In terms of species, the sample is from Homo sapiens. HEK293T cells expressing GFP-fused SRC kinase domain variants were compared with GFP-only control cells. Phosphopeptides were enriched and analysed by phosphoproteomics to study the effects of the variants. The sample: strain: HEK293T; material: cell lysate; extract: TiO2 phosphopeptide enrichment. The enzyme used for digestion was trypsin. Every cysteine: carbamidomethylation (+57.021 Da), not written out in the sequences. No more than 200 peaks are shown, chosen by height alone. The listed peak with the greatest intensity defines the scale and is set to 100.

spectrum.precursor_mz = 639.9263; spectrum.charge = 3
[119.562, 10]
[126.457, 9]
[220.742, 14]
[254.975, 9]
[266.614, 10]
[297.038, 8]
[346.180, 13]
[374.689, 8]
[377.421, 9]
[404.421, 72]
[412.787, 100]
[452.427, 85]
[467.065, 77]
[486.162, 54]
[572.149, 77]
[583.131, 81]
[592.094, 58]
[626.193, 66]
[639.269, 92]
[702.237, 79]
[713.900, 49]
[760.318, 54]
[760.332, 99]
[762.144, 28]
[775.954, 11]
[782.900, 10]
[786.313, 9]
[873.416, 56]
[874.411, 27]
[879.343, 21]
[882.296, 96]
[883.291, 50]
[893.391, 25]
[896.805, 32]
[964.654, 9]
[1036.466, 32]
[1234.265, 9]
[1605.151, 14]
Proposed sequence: NHVCQY(ph)YIY(ph)ELQK
Probability: 90%
Alternatives: nothing close
Elemental formula: C80H118N20O29P2S; Precursor mass error: +0.1 ppm; Matched intensity: 25%; Source protein: Structural maintenance of chromosomes protein 4 (SMC4, Q9NTJ3)
Interpreted peaks:
y5 760.332
b6 882.296
y6 873.416
internal IY(ph)E 486.162
b6 13C 883.291
y7 1036.466